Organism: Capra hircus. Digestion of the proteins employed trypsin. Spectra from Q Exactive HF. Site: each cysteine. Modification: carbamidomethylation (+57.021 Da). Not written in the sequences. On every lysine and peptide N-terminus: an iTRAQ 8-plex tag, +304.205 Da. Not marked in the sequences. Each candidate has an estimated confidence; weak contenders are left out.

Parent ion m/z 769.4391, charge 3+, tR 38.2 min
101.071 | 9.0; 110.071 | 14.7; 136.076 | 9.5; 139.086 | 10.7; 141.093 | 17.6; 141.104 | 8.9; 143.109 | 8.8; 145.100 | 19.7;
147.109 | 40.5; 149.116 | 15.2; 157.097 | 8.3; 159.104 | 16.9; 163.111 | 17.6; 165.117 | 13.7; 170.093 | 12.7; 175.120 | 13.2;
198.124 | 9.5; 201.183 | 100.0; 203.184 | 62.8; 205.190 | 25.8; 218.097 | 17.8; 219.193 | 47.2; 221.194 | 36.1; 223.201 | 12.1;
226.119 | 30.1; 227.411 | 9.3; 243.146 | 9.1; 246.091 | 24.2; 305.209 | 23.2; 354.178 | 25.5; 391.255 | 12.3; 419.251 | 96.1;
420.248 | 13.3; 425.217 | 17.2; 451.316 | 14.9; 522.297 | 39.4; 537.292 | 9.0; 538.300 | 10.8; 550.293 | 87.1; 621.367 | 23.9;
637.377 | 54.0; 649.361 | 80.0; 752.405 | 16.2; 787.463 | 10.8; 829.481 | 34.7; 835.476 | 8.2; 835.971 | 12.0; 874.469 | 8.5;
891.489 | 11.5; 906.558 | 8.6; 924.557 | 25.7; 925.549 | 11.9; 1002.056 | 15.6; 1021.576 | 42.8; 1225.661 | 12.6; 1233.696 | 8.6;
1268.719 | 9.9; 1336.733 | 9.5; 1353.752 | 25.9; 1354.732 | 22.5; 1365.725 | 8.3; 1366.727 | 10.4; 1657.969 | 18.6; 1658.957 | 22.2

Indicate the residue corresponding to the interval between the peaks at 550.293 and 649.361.
The gap comes to 99.068. The residue that fits is valine (V), residue mass 99.068.

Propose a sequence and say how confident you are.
{"NMVPQQALVVREGEK": "99%"}

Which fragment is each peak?
101.071,imm. Q
305.209,tag ion
354.178,int. PQQ
391.255,a1
419.251,b1
451.316,y1
522.297,a2
550.293,b2
621.367,a3
637.377,y3
649.361,b3
829.481,y12^2+
835.476,b12^2+
835.971,b12^2+ 13C
874.469,b5
1021.576,y6
1657.969,y12